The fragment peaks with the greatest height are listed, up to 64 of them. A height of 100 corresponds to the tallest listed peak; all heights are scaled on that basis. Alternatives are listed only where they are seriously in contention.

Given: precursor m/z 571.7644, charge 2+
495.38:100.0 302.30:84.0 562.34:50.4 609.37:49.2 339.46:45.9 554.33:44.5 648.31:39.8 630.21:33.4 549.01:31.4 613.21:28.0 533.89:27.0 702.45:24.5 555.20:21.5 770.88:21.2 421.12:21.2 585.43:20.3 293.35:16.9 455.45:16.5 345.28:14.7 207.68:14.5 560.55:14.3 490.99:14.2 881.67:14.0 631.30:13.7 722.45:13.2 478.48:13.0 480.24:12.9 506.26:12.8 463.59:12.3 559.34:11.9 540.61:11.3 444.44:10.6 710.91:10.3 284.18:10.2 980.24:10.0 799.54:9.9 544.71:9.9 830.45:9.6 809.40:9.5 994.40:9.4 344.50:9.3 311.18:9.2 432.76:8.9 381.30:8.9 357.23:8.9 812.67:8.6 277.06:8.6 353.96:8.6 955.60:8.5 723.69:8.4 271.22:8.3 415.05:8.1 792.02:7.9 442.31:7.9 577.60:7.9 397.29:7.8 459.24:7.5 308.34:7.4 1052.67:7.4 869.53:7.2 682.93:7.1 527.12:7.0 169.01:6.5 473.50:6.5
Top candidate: SGEFINPNHQ, 0.98
Formula: C49H71N15O17 | Bond coverage: 5 of 9 | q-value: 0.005 | Source protein: Cyclic pyranopterin monophosphate synthase (moaC, A0A1F2PDQ2) | Location: 159-168 | Observed mass: 1141.514 Da
Fragment annotation: 284.18 -> y2 | 495.38 -> y4 | 609.37 -> y5 | 722.45 -> y6 | 869.53 -> y7 | 421.12 -> b4 | 648.31 -> b6 | 630.21 -> b6-H2O | 562.34 -> precursor-H2O++

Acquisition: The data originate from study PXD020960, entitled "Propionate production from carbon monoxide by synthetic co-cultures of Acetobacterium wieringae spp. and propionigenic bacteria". The study covers Acetobacterium wieringae and Anaerotignum neopropionicum DSM 3847. Sample details: strain: Acetobacterium wieringae strain JM + Anaerotignum neopropionicum DSM 3847; material: cell pellet; treatment: carbon monoxide with 20 mM acetate; medium: basal medium with 1 mM formate, 0.1 g/L yeast extract, 20 mM acetate, CO/N2/CO2 (50:30:20) headspace; time: day 15; extract: SDS lysate, in-gel trypsin digest; fraction: gel slice 3. Protease used: trypsin. How were the spectra acquired? On LTQ Orbitrap, using CID. Low-resolution MS/MS; allow 0.5 m/z on fragment masses.